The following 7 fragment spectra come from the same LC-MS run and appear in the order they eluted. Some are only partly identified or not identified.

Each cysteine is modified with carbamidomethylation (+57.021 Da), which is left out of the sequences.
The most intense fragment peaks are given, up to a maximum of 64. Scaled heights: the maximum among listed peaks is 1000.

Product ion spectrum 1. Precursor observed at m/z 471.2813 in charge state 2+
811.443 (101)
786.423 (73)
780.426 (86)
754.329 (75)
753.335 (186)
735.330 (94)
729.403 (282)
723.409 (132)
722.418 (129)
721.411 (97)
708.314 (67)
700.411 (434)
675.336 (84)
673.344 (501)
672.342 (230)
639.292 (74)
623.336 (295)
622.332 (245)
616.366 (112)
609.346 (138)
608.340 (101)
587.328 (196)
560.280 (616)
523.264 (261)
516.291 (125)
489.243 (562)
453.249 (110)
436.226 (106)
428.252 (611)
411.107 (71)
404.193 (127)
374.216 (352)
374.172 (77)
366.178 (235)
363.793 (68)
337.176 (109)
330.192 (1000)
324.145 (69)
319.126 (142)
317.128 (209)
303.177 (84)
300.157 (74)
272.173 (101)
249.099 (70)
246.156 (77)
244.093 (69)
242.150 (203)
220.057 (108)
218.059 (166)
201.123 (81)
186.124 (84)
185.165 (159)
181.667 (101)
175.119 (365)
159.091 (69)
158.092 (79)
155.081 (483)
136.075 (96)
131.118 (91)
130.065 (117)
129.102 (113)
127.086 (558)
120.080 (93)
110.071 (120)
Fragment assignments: 175.119 -> y1 +R; 246.156 -> y2 +A; 516.291 -> y5 +QAA; 587.328 -> y6 +A; 700.411 -> y7 +L; 242.150 -> b2 +LQ; 158.092 -> y1-NH3; 811.443 -> y8-NH3; 608.340 -> b6-NH3
Sequences that fit:
1. LQLAQAAAR - 0.90
Probably mixed in: VEHWSNVADQAR, charge 3, m/z 471.23; its peaks: 366.178 -> b3; 374.216 -> y3; 489.243 -> y4; 560.280 -> y5; 639.292 -> b5; 753.335 -> b6

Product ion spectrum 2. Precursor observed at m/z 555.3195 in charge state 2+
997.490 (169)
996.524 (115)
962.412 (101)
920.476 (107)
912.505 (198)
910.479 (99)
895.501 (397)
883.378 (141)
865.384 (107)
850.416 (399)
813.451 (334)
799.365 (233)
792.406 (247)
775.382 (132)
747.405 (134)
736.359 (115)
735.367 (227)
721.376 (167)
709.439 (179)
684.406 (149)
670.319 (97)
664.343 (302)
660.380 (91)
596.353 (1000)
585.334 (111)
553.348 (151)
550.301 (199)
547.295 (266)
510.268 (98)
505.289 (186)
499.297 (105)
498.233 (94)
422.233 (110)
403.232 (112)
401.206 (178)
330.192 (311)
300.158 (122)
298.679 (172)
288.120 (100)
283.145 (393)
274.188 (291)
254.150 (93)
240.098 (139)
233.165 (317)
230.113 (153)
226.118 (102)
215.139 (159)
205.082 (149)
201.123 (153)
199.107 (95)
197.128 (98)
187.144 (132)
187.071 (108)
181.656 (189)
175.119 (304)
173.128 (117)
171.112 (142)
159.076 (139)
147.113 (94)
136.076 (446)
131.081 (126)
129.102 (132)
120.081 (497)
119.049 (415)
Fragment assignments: 175.119 -> y1 +R; 274.188 -> y2 +V; 499.297 -> y5 +PGA; 596.353 -> y6 +P; 298.679 -> y6++; 709.439 -> y7 +L; 895.501 -> y9 +GE; 215.139 -> b2 +LT; 401.206 -> b4 +GE; 197.128 -> b2-H2O; 254.150 -> b3-H2O; 747.405 -> b8-H2O; 187.144 -> a2; 226.118 -> internal PGA; 288.120 -> internal TGE; 300.158 -> internal GEL
Sequences that fit:
1. LTGELPPGAVR - 0.99
Probably mixed in: SAQTQVEQQNFEVR, charge 3, m/z 555.27; its peaks: 159.076 -> b2; 403.232 -> y3; 550.301 -> y4; 664.343 -> y5; 792.406 -> y6

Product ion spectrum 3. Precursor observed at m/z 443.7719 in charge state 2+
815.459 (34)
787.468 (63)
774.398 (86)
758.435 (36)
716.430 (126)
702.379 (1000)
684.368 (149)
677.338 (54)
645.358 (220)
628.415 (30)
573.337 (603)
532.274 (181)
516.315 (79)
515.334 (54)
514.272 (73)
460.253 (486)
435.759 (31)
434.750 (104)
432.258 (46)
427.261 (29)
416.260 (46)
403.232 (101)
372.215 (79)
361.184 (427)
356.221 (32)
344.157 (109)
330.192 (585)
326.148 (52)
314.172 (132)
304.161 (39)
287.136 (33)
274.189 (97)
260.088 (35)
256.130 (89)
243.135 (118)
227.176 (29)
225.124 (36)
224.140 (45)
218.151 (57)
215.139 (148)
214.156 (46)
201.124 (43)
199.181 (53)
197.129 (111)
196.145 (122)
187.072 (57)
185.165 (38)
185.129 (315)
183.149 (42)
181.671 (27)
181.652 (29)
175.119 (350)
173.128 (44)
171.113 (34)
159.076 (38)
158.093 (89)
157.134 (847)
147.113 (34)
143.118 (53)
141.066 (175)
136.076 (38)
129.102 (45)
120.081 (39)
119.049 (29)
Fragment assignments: 175.119 -> y1 +R; 304.161 -> y2 +E; 403.232 -> y3 +V; 516.315 -> y4 +L; 573.337 -> y5 +G; 201.124 -> b2 +TV; 158.093 -> y1-NH3; 287.136 -> y2-NH3; 173.128 -> a2
Sequences that fit:
1. TVIGLVER - 0.55
2. VASILVER - 0.35
The fragments do not clearly separate these candidates.
Probably mixed in: ALELVGER, charge 2, m/z 443.75; its peaks: 185.129 -> b2; 314.172 -> b3; 361.184 -> y3; 460.253 -> y4; 702.379 -> y6; 815.459 -> y7

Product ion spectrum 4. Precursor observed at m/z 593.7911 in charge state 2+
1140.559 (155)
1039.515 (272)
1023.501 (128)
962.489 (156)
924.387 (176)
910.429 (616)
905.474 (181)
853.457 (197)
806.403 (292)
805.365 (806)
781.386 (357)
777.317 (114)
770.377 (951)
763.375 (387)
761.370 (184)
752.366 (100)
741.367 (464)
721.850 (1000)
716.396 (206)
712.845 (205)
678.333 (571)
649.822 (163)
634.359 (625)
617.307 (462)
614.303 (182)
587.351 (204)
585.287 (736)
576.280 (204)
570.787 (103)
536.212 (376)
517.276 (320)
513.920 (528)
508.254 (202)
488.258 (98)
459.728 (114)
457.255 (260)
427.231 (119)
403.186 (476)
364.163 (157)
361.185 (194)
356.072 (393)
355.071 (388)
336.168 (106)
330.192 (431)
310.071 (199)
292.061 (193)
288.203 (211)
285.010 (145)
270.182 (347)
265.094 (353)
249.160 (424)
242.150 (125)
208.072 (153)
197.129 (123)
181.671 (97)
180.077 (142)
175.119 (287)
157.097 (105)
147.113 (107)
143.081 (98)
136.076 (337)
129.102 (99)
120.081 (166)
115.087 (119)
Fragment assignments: 175.119 -> y1 +R; 781.386 -> y7; 910.429 -> y8 +E; 1023.501 -> y9 +L; 763.375 -> y7-H2O; 249.160 -> a2; 585.287 -> precursor-NH3++; 136.076 -> imm. Y
Sequences that fit:
1. YLEGGELSYR - 0.90
Probably mixed in: AAVPSGASTGEHEAVELR, charge 3, m/z 594.30; its peaks: 143.081 -> b2; 242.150 -> b3; 288.203 -> y2; 587.351 -> y5; 716.396 -> y6; 853.457 -> y7; 1039.515 -> y9; 1140.559 -> y10

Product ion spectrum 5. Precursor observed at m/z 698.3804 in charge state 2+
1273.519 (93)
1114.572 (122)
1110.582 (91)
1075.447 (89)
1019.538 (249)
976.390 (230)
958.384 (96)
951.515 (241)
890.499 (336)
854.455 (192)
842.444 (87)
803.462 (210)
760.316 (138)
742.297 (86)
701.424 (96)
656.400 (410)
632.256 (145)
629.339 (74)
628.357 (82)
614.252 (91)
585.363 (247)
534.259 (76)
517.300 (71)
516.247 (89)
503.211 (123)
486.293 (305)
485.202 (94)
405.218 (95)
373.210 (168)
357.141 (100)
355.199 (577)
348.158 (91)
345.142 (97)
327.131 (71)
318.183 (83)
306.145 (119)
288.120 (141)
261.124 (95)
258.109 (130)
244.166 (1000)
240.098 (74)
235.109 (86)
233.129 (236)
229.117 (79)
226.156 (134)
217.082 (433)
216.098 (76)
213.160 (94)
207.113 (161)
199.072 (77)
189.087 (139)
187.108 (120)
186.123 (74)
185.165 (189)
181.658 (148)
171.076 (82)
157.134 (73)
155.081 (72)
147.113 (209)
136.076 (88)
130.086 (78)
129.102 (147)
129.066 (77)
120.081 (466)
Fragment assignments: 147.113 -> y1 +K; 517.300 -> y5; 701.424 -> y7 +AL; 951.515 -> y9 +SY; 1114.572 -> y10 +Y; 129.102 -> y1-H2O; 130.086 -> y1-NH3; 157.134 -> a2; 136.076 -> imm. Y
Sequences that fit:
1. LAPYSYALGAEIK - 0.90
Probably mixed in: TDASQEQTDVESFAVLEPK, charge 3, m/z 698.67; its peaks: 217.082 -> b2; 244.166 -> y2; 288.120 -> b3; 373.210 -> y3; 486.293 -> y4; 503.211 -> b5; 585.363 -> y5; 632.256 -> b6; 656.400 -> y6; 760.316 -> b7; 803.462 -> y7; 890.499 -> y8; 976.390 -> b9; 1019.538 -> y9

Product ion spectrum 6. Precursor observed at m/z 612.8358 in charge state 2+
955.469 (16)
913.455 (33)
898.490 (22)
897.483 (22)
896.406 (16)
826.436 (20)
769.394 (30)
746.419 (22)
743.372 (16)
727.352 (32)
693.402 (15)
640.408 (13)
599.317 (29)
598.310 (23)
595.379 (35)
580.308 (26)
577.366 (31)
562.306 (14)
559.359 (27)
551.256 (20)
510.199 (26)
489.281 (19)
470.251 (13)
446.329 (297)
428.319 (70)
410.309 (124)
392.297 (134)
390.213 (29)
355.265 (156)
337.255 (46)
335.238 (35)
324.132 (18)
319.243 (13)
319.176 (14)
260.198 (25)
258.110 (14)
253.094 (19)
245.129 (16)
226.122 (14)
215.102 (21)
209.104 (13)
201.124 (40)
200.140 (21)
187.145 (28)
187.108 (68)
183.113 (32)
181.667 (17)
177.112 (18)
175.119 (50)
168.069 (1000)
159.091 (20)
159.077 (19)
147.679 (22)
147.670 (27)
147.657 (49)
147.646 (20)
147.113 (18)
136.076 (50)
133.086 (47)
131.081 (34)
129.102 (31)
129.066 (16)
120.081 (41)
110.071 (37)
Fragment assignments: 147.113 -> y1 +K; 580.308 -> y5; 897.483 -> y8 +GFL; 215.102 -> b2 +DV; 129.102 -> y1-H2O; 200.140 -> y2-H2O; 201.124 -> y2-NH3; 187.108 -> a2; 120.081 -> imm. F; 136.076 -> imm. Y; 898.490 -> y8 M+1
Sequences that fit:
1. DVLGFLYAQAK - 0.90

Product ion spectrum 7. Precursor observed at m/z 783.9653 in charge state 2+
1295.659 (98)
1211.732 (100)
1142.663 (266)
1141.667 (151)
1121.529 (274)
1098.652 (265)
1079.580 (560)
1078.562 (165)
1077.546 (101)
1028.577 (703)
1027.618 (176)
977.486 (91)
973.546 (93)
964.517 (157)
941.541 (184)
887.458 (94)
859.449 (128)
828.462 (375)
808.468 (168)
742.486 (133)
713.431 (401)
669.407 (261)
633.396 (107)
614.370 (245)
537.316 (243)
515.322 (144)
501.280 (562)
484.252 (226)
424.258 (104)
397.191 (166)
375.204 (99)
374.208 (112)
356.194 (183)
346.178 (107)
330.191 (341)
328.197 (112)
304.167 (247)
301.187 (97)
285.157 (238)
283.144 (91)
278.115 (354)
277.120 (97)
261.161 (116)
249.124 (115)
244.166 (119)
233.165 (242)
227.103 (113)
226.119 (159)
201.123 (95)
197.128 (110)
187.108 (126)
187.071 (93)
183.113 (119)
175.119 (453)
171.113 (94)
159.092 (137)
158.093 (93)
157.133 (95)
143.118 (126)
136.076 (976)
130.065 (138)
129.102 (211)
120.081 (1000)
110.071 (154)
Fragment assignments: 244.166 -> y2 +PK; 301.187 -> y3 +G; 515.322 -> y5 +TL; 742.486 -> y7 +KV; 1027.618 -> y10 +DAV; 1098.652 -> y11 +A; 1211.732 -> y12 +L; 171.113 -> b2 +GL; 285.157 -> b3 +N; 356.194 -> b4 +A; 129.102 -> y1-H2O; 143.118 -> a2; 328.197 -> a4
Sequences that fit:
1. GLNALADAVKVTLGPK - 0.90
Probably mixed in: GGYFISLDVLPGTAR, charge 2, m/z 783.42; its peaks: 175.119 -> y1; 278.115 -> b3; 501.280 -> y5; 713.431 -> y7; 828.462 -> y8; 941.541 -> y9; 1028.577 -> y10; 1141.667 -> y11

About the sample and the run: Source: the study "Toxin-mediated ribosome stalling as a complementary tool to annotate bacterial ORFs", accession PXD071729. The sample was sourced from Mycobacterium tuberculosis H37Rv. The enzyme used for digestion was trypsin. The spectra were recorded on Orbitrap Eclipse.